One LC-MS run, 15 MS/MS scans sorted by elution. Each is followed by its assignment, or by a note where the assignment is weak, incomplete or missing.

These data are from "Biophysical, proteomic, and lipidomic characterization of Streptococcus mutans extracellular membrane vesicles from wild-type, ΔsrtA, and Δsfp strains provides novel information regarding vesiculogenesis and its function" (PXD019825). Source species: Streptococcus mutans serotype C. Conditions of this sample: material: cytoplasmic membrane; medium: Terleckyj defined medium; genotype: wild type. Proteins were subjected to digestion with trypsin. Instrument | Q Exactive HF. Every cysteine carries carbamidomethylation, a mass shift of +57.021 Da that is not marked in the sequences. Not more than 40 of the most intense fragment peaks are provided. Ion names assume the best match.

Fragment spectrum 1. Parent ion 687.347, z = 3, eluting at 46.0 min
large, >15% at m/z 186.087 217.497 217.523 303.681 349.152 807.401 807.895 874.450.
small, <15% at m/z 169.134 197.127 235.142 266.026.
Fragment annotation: 874.45: y7, 186.09: b2 +AN, 349.15: b3 +Y, 169.13: VP-CO internal, 197.13: VP internal
Peptide matches: {"ANYVPVGNDQKPMIEQTR": "60%", "none of these": "40%"}

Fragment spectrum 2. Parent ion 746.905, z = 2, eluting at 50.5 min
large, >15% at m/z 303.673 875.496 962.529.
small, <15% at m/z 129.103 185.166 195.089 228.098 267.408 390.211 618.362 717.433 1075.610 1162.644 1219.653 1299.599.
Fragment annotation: 618.36: y6, 717.43: y7 +V, 875.50: y9 +GT, 962.53: y10 +S, 1075.61: y11 +I, 1162.64: y12 +S, 1219.65: y13 +G
Peptide matches: {"ATTGSISGTVSSVGIR": "90%"}
Chemical formula: C61H109N19O24
Monoisotopic mass: 1491.7893 Da
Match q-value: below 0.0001
Source protein: Mechanosensitive ion channel family protein (IGS65_008080, A0AAX1K2B6)
Order not shown by the fragments: A1-T3, G8-T9, S11-R16

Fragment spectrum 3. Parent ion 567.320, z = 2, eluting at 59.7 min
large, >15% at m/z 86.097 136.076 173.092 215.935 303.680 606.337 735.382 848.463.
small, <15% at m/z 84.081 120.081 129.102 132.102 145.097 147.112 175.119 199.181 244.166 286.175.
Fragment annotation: 175.12: y1 +R, 606.34: y5, 735.38: y6 +E, 848.46: y7 +I, 173.09: b2 +TA, 286.18: b3 +I, 145.10: a2, 86.10: immonium L/I, 120.08: immonium F
Peptide matches: {"TAIIEGFVQR": "99%"}
Chemical formula: C51H84N14O15
Monoisotopic mass: 1132.6241 Da
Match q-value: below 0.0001
Source protein: Chaperone protein ClpB (clpB, Q8DTC7)
Order not shown by the fragments: T1-A2, G6-Q9

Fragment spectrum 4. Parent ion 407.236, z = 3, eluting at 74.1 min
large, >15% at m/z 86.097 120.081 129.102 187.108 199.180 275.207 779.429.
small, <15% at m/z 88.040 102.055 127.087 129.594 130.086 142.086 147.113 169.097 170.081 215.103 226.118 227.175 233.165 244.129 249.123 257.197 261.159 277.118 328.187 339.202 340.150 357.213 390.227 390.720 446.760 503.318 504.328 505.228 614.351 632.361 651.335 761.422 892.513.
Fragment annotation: 147.11: y1 +K, 275.21: y2 +K, 503.32: y4 +LD, 632.36: y5 +E, 779.43: y6 +F, 892.51: y7 +L, 446.76: y7(2+), 215.10: b2 +DV, 328.19: b3 +L, 129.10: y1-H2O, 130.09: y1-NH3, 257.20: y2-H2O, 129.59: y2-NH3(2+), 614.35: y5-H2O, 761.42: y6-H2O, 88.04: a1, 187.11: a2, 199.18: LL-CO internal, 227.18: LL internal, 233.17: LF-CO internal, 244.13: DK internal, 249.12: FE-CO internal, 261.16: LF internal, 277.12: FE internal, 357.21: LDK internal, 505.23: FELD internal, 86.10: immonium L/I, 102.06: immonium E, 120.08: immonium F
Peptide matches: {"DVLLFELDKK": "99%"}
Chemical formula: C57H94N12O17
Monoisotopic mass: 1218.6860 Da
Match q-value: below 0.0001
Source protein: Aldehyde-alcohol dehydrogenase (adhE, A0AAX1K2M4)
Order not shown by the fragments: D1-V2, L7-D8

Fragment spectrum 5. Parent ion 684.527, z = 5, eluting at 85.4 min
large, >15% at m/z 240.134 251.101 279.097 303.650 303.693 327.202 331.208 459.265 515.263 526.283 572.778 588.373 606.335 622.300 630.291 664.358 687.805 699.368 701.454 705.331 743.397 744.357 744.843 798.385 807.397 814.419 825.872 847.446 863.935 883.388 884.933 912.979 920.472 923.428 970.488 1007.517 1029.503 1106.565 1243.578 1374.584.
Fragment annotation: 331.21: y3 +GVR, 459.27: y4 +Q, 606.34: y5 +F, 743.40: y6 +H, 814.42: y7 +A, 1029.50: y9 +SQ, 515.26: y9(2+), 572.78: y10(2+) +D, 630.29: y11(2+) +D, 1374.58: y12 +D, 687.81: y12(2+), 744.36: y13(2+) +L, 825.87: y14(2+) +Y, 883.39: y15(2+) +D, 1243.58: b11, 622.30: b11(2+), 884.93: b16(2+), 240.13: b2-H2O, 705.33: b13-H2O(2+), 251.10: DY-CO internal, 279.10: DY internal, 526.28: PSILD internal
Peptide matches: {"EKEDKEAVENAPSILDYLDDDSQAHFQGVR": "90%"}
Chemical formula: C146H224N40O55
Monoisotopic mass: 3417.5961 Da
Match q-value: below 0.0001
Source protein: Histidine--tRNA ligase (hisS, Q8CWW2)
Order not shown by the fragments: E1-A11, P12-L15, S22-Q23, G28-R30

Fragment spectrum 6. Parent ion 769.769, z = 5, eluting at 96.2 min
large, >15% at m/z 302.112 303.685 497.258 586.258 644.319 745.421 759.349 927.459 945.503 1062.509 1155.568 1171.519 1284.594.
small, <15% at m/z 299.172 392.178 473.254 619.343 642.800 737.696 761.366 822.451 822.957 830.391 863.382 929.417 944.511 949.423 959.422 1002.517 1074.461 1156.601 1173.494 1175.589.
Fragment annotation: 497.26: y4, 644.32: y5 +F, 759.35: y6 +D, 830.39: y7 +A, 959.42: y8 +E, 1074.46: y9 +D, 1171.52: y10 +P, 586.26: y10(2+), 1284.59: y11 +L, 642.80: y11(2+), 737.70: y19(3+), 619.34: b5, 1062.51: b9, 1175.59: b10 +I, 299.17: LGQ internal, 302.11: WD internal, 392.18: DYL internal
Peptide matches: {"VKDYLGQEEISAWDLSGQQHYILPDEADFANHR": "90%"}
Chemical formula: C171H250N46O56
Monoisotopic mass: 3843.8129 Da
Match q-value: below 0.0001
Source protein: glutamate--cysteine ligase (IGS65_006795, A0AAX1K170)
Order not shown by the fragments: V1-L5, G6-E9, S11-D14, L15-I22, A30-R33

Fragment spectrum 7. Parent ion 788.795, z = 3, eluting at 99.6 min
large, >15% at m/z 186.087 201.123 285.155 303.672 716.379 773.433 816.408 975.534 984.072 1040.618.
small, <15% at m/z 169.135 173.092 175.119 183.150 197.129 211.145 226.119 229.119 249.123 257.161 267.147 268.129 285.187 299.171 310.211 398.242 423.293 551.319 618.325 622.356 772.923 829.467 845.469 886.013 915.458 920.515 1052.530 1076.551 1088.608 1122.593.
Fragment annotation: 175.12: y1 +R, 716.38: y15(2+), 772.92: y16(2+) +L, 829.47: y17(2+) +L, 886.01: y18(2+) +L, 984.07: y20(2+) +PV, 1040.62: y21(2+) +L, 186.09: b2 +NA, 285.16: b3 +V, 398.24: b4 +L, 267.15: b3-H2O, 268.13: b3-NH3, 257.16: a3, 169.14: PV-CO internal, 173.09: TA internal, 183.15: LP-CO internal, 197.13: PV internal, 201.12: VT internal, 211.15: LP internal, 310.21: VLP internal, 423.29: LPVL internal
Peptide matches: {"NAVLPVLLLGNGASTAAVTASIRR": "90%"}
Chemical formula: C103H182N32O31
Monoisotopic mass: 2363.3649 Da
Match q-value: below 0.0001
Source protein: Acetolactate synthase AlsS (alsS, A0AAX1K318)
Order not shown by the fragments: N1-A2, P5-V6, G10-R23
Likely also present: NAVVDGDVDNGSVMAGQIAGFVTK (3+), giving 551.32: y5, 622.36: y6, 920.52: y9, 1122.59: y11

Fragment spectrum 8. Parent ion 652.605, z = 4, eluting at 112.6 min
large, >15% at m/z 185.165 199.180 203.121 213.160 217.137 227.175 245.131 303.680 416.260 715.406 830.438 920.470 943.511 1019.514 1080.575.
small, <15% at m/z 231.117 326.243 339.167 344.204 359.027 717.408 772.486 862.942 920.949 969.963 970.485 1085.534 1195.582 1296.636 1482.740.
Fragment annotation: 416.26: y3 +QLR, 715.41: y6 +ALD, 830.44: y7 +D, 943.51: y8 +I, 1080.58: y9 +H, 1296.64: y11 +TD, 1482.74: y12 +W, 862.94: y14(2+) +NK, 920.47: y15(2+) +D, 1019.51: y17(2+) +VV, 213.16: b2 +VL, 326.24: b3 +I, 185.17: a2, 199.18: LI-CO internal, 203.12: MV-CO internal, 217.14: LM-CO internal, 227.18: LI internal, 231.12: MV internal, 245.13: LM internal
Peptide matches: {"VLILMVVDNKWTDHIDALDQLR": "99%"}
Chemical formula: C117H191N31O34S
Monoisotopic mass: 2606.3890 Da
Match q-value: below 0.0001
Source protein: Protein translocase subunit SecA (secA, Q8DSF0)
Order not shown by the fragments: V1-L2, L4-M5, N9-K10, T12-D13, A17-D19, Q20-R22

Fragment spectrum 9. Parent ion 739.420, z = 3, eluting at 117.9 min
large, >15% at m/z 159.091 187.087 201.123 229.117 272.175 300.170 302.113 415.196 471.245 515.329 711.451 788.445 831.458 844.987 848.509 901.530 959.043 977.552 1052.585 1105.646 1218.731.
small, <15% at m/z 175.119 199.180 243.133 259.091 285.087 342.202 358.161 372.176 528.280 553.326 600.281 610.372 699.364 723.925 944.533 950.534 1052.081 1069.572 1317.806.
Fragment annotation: 175.12: y1 +R, 515.33: y4 +LLN, 711.45: y6 +PV, 848.51: y7 +H, 977.55: y8 +E, 1105.65: y9 +K, 553.33: y9(2+), 1218.73: y10 +I, 1317.81: y11 +V, 723.93: y12(2+) +E, 788.45: y13(2+) +E, 844.99: y14(2+) +L, 901.53: y15(2+) +I, 959.04: y16(2+) +D, 1052.08: y17(2+) +W, 300.17: b2 +IW, 415.20: b3 +D, 528.28: b4 +I, 950.53: y16-NH3(2+), 272.18: a2, 201.12: DI-CO internal, 229.12: DI internal, 243.13: LE internal, 259.09: EE internal, 302.11: WD internal, 342.20: DIL internal, 358.16: EEV internal, 372.18: LEE internal, 471.25: DILE internal, 159.09: immonium W, 1052.59: y17(2+) isotope
Peptide matches: {"IWDILEEVIKEHPVLLNR": "99%"}
Chemical formula: C103H166N26O28
Monoisotopic mass: 2215.2365 Da
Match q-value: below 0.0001
Source protein: DNA-directed RNA polymerase subunit beta' (rpoC, Q8DS47)
Order not shown by the fragments: P13-V14, L15-N17

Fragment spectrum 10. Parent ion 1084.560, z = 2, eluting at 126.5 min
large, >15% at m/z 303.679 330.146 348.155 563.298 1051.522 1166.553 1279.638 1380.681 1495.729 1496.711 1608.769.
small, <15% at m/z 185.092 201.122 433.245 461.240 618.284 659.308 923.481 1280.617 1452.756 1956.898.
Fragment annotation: 563.30: y5, 923.48: y8 +NFV, 1051.52: y9 +Q, 1166.55: y10 +D, 1279.64: y11 +I, 1380.68: y12 +T, 1495.73: y13 +D, 1608.77: y14 +I, 185.09: PS internal, 201.12: SL internal, 348.16: PSY internal
Peptide matches: {"VLPSYIDTIDQNFVGSLMR": "90%"}
Chemical formula: C97H154N24O30S
Monoisotopic mass: 2167.0983 Da
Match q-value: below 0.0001
Source protein: UPF0298 protein SMU_1670c (SMU_1670c, Q8DST9)
Order not shown by the fragments: V1-Y5, N12-V14, G15-R19

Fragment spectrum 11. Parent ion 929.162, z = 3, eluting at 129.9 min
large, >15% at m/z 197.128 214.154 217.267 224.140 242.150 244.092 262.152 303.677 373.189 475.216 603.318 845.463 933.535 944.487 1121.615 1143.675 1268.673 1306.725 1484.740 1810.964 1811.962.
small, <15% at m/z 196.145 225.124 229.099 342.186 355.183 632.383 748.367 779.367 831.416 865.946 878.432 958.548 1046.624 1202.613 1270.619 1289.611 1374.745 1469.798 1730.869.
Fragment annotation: 632.38: y6, 933.54: y9 +STL, 1046.62: y10 +L, 1143.68: y11 +P, 1306.73: y12 +Y, 1469.80: y13 +Y, 1810.96: y16 +PMI, 242.15: b2 +QL, 373.19: b3 +M, 224.14: b2-H2O, 225.12: b2-NH3, 355.18: b3-H2O, 214.15: a2, 197.13: PV internal, 229.10: MP internal, 342.19: LMP internal, 475.22: PVYD internal, 1811.96: y16 isotope
Peptide matches: {"QLMPVYDKPMIYYPLSTLMLAGIK": "90%"}
Chemical formula: C131H209N27O33S3
Monoisotopic mass: 2784.4668 Da
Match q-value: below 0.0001
Source protein: Glucose-1-phosphate thymidylyltransferase (rmlA, P95778)
Order not shown by the fragments: Q1-L2, P4-K8, P9-I11, S16-L18, M19-K24

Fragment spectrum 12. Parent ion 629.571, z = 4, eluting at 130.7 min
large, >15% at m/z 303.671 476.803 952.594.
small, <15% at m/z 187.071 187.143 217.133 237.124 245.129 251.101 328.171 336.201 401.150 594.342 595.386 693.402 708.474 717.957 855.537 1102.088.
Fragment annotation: 595.39: y5, 708.47: y6 +I, 855.54: y7 +F, 952.59: y8 +P, 476.80: y8(2+), 187.07: b2 +AD, 401.15: b4-H2O, 217.13: PF-CO internal, 245.13: PF internal, 336.20: VHV internal, 594.34: PFIVH internal, 693.40: PFIVHV internal
Peptide matches: {"ADMTLFDYNDLTYPFIVHVIK": "90%"}
Chemical formula: C119H175N25O33S
Monoisotopic mass: 2514.2505 Da
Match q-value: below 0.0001
Source protein: Peptide cleavage/export ABC transporter (IGS65_006450, A0AAX1K0V4)
Order not shown by the fragments: A1-D2, M3-Y13, V17-K21

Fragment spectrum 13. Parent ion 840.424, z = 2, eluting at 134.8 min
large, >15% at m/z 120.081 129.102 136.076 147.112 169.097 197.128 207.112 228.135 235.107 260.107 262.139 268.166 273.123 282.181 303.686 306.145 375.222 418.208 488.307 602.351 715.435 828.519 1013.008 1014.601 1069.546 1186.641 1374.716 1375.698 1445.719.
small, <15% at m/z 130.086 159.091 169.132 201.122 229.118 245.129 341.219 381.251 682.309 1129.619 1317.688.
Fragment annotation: 147.11: y1 +K, 262.14: y2 +D, 375.22: y3 +L, 488.31: y4 +I, 602.35: y5 +N, 715.44: y6 +L, 828.52: y7 +L, 1014.60: y8 +W, 1129.62: y9 +D, 1186.64: y10 +G, 1317.69: y11 +M, 1374.72: y12 +G, 235.11: b2 +AY, 306.15: b3 +A, 129.10: y1-H2O, 130.09: y1-NH3, 207.11: a2, 201.12: LD-CO internal, 228.14: LN internal, 229.12: LD internal, 260.11: AGM internal, 341.22: LLN internal, 136.08: immonium Y, 159.09: immonium W
Peptide matches: {"AYAGMGDWLLNILDK": "99%"}
Chemical formula: C77H118N18O22S
Monoisotopic mass: 1678.8389 Da
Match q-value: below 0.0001
Source protein: asparaginase (IGS65_009295, A0AAX1K279)
Order not shown by the fragments: A1-Y2

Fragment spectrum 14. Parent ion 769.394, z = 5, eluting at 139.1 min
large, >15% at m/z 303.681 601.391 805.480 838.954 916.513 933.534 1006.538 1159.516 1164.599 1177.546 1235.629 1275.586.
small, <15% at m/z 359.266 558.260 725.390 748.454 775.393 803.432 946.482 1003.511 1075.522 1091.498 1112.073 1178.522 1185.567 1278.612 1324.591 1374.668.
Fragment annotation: 359.27: y3 +VLK, 601.39: y5 +LE, 748.45: y6 +F, 805.48: y7 +G, 933.53: y8 +Q, 1112.07: y21(2+), 946.48: b8, 1075.52: b9 +E, 1275.59: b11 +EA, 1374.67: b12 +V, 916.51: y8-NH3
Peptide matches: {"IKPSDIYEEEAVVFPVLHGPMGEDGSIQGFLEVLK": "90%"}
Chemical formula: C176H272N40O54S
Monoisotopic mass: 3841.9488 Da
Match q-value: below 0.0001
Source protein: D-alanine--D-alanine ligase (ddl, P95803)
Order not shown by the fragments: I1-E8, E10-A11, V13-F14, P15-I27, L31-E32, V33-K35

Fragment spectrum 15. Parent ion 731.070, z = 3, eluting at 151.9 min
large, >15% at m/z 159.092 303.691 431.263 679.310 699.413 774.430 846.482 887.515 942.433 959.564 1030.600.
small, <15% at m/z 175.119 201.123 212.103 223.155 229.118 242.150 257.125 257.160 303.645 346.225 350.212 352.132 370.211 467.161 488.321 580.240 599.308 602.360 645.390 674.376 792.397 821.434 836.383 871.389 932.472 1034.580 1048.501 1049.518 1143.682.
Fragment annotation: 175.12: y1 +R, 488.32: y4 +LTV, 602.36: y5 +N, 699.41: y6 +P, 350.21: y6(2+), 846.48: y7 +F, 959.56: y8 +L, 1030.60: y9 +A, 1143.68: y10 +I, 229.12: b2 +LD, 580.24: b5 +MGY, 679.31: b6 +V, 792.40: b7 +L, 1048.50: b9 +QQ, 257.16: y2-NH3, 201.12: a2, 212.10: PN internal, 242.15: LQ internal, 257.13: QQ internal, 352.13: MGY internal, 370.21: LQQ internal, 467.16: DMGY internal
Peptide matches: {"LDMGYVLQQIALFPNLTVR": "99%"}
Chemical formula: C101H163N25O27S
Monoisotopic mass: 2190.1871 Da
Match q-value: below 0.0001
Source protein: ABC-type quaternary amine transporter (IGS65_002770, A0AAX1K4H2)
Order not shown by the fragments: L1-D2, M3-Y5, L16-V18